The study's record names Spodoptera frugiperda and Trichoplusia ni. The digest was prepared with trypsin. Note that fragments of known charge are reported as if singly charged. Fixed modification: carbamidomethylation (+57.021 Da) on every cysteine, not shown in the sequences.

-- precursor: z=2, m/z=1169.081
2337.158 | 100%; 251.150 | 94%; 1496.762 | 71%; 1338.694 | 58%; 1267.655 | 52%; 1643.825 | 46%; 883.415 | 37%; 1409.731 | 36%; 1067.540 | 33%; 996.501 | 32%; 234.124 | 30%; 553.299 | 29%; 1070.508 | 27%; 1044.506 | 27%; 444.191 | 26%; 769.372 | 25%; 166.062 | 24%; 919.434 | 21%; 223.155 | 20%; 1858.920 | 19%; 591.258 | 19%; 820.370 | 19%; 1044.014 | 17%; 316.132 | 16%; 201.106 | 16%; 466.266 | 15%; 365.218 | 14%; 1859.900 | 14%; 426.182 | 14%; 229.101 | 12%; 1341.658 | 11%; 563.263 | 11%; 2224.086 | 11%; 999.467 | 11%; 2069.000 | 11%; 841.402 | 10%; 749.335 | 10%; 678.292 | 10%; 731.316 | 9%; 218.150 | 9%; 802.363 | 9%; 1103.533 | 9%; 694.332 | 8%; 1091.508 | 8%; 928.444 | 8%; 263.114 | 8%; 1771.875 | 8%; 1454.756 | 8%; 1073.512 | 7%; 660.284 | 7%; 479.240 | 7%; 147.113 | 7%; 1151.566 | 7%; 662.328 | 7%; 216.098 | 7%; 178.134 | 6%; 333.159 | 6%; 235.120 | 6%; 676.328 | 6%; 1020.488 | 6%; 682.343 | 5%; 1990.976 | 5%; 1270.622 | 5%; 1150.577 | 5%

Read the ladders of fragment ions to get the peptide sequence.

The 2+ precursor ion, m/z 1169.081, has neutral mass 2336.147 Da.

y ladder, read from the C-terminal end, beginning with water plus a proton (19.018):
y1 147.113: +128.095 = K
y2 218.150: +71.037 = A
y3 365.218: +147.068 = F
y4 466.266: +101.048 = T
y5 553.299: +87.033 = S
y6 682.343: +129.044 = E
y7 769.372: +87.029 = S
y8 883.415: +114.043 = N
y9 996.501: +113.086 = L/I
y10 1067.540: +71.039 = A
y12 1267.655: +200.115 = a gap that fits L/I + S, or T + V (order open)
y13 1338.694: +71.039 = A
y14 1409.731: +71.037 = A
y15 1496.762: +87.031 = S
y16 1643.825: +147.063 = F
y17 1771.875: +128.050 = Q
y18 1858.920: +87.045 = S
y 2224.086: +365.166 = a stretch of undetermined residues
The gap from the last y ion to the whole peptide (MH+) is 113.07, which corresponds to L/I

b series | from N-terminus | start H+ (1.007):
b2 251.150: +250.143 = a gap that fits H + L/I (order open)
b4 479.240: +228.090 = a gap that fits M + P, or N + N (order open)
b6 694.332: +215.092 = a gap that fits N + T, or Q + S (order open)
b7 841.402: +147.070 = F
b8 928.444: +87.042 = S
b9 999.467: +71.023 = A
b10 1070.508: +71.041 = A
b12 1270.622: +200.114 = a gap that fits L/I + S, or T + V (order open)
b13 1341.658: +71.036 = A
b14 1454.756: +113.098 = L/I

Across the two ladders, b 251.150 to the complement of y 2224.086: 137.07 = H

That gives LH[228.090 Da]SQFSAA[200.114 Da]ALNSESTFAK; these steps do not settle the rest. Any L could be I.

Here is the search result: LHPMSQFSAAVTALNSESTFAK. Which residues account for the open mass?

228.090: PM, 228.093 by calculation
200.114: VT, 200.116 by calculation
Peptide mass: 2336.147 Da (calculated).

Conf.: confident
Ions assigned: 147.113 -> y1 +K, 218.150 -> y2 +A, 365.218 -> y3 +F, 466.266 -> y4 +T, 553.299 -> y5 +S, 682.343 -> y6 +E, 769.372 -> y7 +S, 883.415 -> y8 +N, 996.501 -> y9 +L, 1067.540 -> y10 +A, 1267.655 -> y12 +VT, 1338.694 -> y13 +A, 1409.731 -> y14 +A, 1496.762 -> y15 +S, 1643.825 -> y16 +F, 1771.875 -> y17 +Q, 1858.920 -> y18 +S, 1044.014 -> y20++ +PM, 2224.086 -> y21 +H, 251.150 -> b2 +LH, 479.240 -> b4 +PM, 694.332 -> b6 +SQ, 841.402 -> b7 +F, 928.444 -> b8 +S, 999.467 -> b9 +A, 1070.508 -> b10 +A, 1270.622 -> b12 +VT, 1341.658 -> b13 +A, 1454.756 -> b14 +L, 1150.577 -> y11-H2O, 2069.000 -> y20-H2O, 1103.533 -> y21-H2O++, 676.328 -> b6-H2O, 1151.566 -> b11-H2O, 662.328 -> b13-H2O++, 223.155 -> a2, 2337.158 -> precursor, 201.106 -> internal PM-CO, 216.098 -> internal SQ, 229.101 -> internal PM, 235.120 -> internal HP, 316.132 -> internal PMS, 444.191 -> internal PMSQ, 591.258 -> internal PMSQF, 678.292 -> internal PMSQFS